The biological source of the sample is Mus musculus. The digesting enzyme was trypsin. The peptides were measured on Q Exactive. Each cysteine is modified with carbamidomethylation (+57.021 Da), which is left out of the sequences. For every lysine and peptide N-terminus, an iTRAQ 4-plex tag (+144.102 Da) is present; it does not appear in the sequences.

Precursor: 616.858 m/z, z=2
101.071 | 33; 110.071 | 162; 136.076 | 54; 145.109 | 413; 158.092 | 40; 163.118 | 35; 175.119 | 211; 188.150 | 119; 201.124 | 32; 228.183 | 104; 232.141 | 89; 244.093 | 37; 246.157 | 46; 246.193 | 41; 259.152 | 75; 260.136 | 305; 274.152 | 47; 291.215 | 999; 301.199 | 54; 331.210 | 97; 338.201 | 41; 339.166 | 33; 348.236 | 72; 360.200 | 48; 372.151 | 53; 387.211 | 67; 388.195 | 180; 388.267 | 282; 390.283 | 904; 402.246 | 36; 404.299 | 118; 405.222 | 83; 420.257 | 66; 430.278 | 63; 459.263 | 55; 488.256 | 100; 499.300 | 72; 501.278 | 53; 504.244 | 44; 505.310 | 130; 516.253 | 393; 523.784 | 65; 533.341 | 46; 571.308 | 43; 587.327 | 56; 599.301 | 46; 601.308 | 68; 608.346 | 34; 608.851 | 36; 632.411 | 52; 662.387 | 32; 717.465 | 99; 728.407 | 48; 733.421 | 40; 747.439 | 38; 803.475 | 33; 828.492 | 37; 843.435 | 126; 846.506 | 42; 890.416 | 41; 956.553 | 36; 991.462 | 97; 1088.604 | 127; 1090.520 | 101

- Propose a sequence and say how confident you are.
  NQVDVEIK
How sure: 95%

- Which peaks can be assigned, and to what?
  - 101.071: Imm-Q
- 145.109: whole tag
- 259.152: b1
- 291.215: y1
- 387.211: b2
- 404.299: y2
- 533.341: y3
- 601.308: b4
- 608.346: precursor-NH3²⁺
- 608.851: precursor-NH3²⁺ isotope
- 632.411: y4
- 747.439: y5
- 828.492: y6-H2O
- 846.506: y6
- 956.553: y7-H2O

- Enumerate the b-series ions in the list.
  b1, b2 and b4.

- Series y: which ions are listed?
  y1, y2, y3, y4, y5 and y6.